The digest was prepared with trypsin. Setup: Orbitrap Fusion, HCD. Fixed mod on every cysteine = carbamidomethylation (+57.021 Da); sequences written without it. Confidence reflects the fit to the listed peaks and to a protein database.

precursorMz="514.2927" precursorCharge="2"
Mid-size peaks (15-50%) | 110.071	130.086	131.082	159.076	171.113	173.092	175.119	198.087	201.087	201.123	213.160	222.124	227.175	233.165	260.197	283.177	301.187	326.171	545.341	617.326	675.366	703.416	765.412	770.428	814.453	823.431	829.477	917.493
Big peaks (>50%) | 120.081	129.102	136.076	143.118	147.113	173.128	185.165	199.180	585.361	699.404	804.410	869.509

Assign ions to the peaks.
147.113 (y1 +K); 260.197 (y2 +I); 585.361 (y5 +PEV); 699.404 (y6 +N); 869.509 (y8 +GI); 159.076 (b2 +GT); 129.102 (y1-H2O); 130.086 (y1-NH3); 198.087 (b3-H2O); 131.082 (a2); 326.171 (internal-PEV)

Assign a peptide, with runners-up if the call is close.
GTGINPEVIK
Estimated probability: 0.99

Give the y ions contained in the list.
y1, y2, y5, y6 and y8.